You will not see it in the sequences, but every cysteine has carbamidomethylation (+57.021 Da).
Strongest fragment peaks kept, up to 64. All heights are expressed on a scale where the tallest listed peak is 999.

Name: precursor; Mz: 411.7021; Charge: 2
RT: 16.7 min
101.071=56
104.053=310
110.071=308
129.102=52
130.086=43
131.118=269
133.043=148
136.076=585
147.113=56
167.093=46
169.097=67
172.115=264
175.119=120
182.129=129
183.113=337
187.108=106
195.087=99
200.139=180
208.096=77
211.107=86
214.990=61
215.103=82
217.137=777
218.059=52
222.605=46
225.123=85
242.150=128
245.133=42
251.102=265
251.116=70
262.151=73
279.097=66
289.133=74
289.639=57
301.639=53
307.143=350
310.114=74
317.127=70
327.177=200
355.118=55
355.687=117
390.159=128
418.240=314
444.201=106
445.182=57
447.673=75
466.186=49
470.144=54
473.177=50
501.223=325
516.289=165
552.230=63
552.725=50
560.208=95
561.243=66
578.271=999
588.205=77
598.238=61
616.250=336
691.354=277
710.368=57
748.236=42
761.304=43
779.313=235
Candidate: MLCGVSR (almost certain)
Modified residues: only the fixed ones | Formula: C32H59N11O10S2 | Monoisotopic mass: 821.3888 Da | Precursor mass error: +1.1 ppm | Matched intensity: 32% | Cleavages seen: 5 of 6 | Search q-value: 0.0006 | Protein match: Vitamin K-dependent protein Z (proz.L, A0A1L8HH14) | Taxon: Xenopus laevis | Precursor neutral mass: 821.390 Da | Order taken from the database: G4-V5
Assignments:
578.271	y5
217.137	a2
418.240	y4
104.053	imm. M
691.354	y6
133.043	imm. C(cam)
175.119	y1
262.151	y2
317.127	int(CGV)
289.639	y5^2+
245.133	b2

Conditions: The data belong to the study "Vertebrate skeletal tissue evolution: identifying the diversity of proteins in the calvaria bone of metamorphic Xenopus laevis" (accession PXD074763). The biological source of the sample is Xenopus laevis. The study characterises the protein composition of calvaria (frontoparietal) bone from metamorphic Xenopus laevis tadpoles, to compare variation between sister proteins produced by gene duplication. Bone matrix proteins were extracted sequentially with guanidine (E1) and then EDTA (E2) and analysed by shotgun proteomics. Recorded for this sample: material: calvaria bone (frontoparietal); time: stage NF60 (metamorphic tadpole). Proteolysis: trypsin. Run on Q Exactive HF-X, fragmented with HCD.